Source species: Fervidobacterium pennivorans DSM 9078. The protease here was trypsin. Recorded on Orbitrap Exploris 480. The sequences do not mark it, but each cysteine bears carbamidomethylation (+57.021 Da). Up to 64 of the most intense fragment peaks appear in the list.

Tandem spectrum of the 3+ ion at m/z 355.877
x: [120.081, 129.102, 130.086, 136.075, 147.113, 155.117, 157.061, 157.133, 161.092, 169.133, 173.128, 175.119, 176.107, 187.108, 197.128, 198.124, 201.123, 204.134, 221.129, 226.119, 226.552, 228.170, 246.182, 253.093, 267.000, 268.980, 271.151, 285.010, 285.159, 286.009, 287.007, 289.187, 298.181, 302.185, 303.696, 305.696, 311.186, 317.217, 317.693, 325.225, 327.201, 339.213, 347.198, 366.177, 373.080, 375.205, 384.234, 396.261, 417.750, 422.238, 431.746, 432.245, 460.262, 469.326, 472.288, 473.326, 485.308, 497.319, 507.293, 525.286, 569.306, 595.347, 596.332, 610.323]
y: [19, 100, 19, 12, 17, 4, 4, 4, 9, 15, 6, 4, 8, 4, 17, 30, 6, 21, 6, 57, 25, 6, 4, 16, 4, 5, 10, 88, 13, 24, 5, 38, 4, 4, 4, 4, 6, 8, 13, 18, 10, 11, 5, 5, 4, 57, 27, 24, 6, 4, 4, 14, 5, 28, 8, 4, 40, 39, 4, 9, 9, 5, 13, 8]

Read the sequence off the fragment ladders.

With a charge of 3+, the precursor at m/z 355.877 amounts to 1064.609 Da as a neutral molecule.

y ladder from the C-terminus, baseline water + proton = 19.018:
y1 147.113: +128.095 = K
y2 204.134: +57.021 = G
y3 317.217: +113.083 = L/I
y4 432.245: +115.028 = D
y5 569.306: +137.061 = H
Between the last y ion and the whole peptide (MH+): 496.31 = a gap, left open

b series (read from the N-terminus; start 1.007, a proton):
b ion 271.151: +270.144 = a gap consistent with N + R
b ion 384.234: +113.083 = L/I
b ion 497.319: +113.085 = L/I

These singly charged ions give only part of the sequence: [270.144 Da]LLHDLGK. Each L may be isoleucine.

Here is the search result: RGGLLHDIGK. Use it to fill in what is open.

270.144 = RGG (calculated 270.144)
Total: 1064.609 Da calculated, 1064.609 Da from the precursor.

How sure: high
Peak identities:
129.102: y1-H2O
375.205: b7 2+
497.319: b5
469.326: a5
384.234: b4
204.134: y2
130.086: y1-NH3
147.113: y1
432.245: y4
285.159: y5 2+
317.693: b6 2+
271.151: b3
569.306: y5
317.217: y3
417.750: y8-H2O 2+
460.262: b9 2+
366.177: LHD internal
431.746: b8 2+
187.108: y2-NH3